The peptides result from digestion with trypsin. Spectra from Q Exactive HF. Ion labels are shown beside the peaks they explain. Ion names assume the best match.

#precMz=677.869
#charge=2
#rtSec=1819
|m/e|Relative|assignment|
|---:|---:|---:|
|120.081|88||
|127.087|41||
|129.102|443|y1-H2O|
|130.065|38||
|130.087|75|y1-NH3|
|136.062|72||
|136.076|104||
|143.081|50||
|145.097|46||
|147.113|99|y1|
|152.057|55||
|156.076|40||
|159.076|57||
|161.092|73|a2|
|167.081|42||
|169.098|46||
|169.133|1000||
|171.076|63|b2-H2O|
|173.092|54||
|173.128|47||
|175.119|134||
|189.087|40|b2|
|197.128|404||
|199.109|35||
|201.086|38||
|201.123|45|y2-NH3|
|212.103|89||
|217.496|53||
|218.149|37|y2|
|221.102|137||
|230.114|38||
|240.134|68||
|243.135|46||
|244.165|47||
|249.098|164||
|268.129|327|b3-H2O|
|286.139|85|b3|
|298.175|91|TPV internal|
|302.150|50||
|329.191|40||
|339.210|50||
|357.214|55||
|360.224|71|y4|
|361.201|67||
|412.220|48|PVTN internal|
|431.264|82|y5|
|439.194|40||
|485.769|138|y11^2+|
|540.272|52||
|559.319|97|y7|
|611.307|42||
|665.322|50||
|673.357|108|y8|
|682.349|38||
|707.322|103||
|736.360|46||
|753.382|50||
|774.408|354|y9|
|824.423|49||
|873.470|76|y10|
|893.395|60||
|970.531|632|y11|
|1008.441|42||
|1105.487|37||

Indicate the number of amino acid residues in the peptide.
Peptide length = 15 residues.

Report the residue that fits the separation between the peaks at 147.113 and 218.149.
The gap comes to 71.036. The residue that fits is alanine (A), residue mass 71.037.

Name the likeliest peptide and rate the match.
STPVPVTNGAAAAAK, almost certain, 99%

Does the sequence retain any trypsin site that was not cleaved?
No missed cleavages.

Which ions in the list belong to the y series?
y1, y2, y4, y5, y7, y8, y9, y10 and y11.

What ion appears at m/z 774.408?
m/z 774.408 = y9; the last 9 residues (TNGAAAAAK), charge 1+.

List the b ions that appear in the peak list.
b2 and b3.